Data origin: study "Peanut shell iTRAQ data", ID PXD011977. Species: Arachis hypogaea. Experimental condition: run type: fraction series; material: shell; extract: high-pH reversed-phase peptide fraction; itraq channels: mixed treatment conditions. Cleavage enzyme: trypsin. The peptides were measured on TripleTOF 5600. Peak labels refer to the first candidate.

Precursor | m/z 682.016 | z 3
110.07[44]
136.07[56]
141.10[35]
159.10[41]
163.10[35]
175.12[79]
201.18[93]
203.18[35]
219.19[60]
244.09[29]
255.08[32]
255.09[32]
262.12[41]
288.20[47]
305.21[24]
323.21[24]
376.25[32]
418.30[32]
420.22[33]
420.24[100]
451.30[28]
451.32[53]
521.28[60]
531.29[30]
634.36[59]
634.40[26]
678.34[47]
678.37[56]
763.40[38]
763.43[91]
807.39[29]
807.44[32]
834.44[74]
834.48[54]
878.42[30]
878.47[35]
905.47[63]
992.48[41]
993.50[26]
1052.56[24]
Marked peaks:
mz,ion
175.12,y1 +R
288.20,y2 +I
531.29,y4 +NE
678.37,y5 +F
807.39,y6 +E
992.48,y8 +NA
420.24,b1 +(itraq8)-N(deam)
521.28,b2 +T
634.36,b3 +L
763.43,b4 +E
834.44,b5 +A
1052.56,b7 +AF
Proposed sequence: (itraq8)-N(deam)TLEAAFNAEFNEIR
Certainty: very strong
Not ruled out: none in contention
Mods: an iTRAQ 8-plex tag on the N-terminus and deamidation on N1
Elemental formula: C83[13C]7H138N23[15N]O30
Matched intensity: 38%
Bonds covered: 11 of 14
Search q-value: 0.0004
Neutral mass: 2043.026 Da
Order not shown by the fragments: A6-F7, N8-A9, N12-E13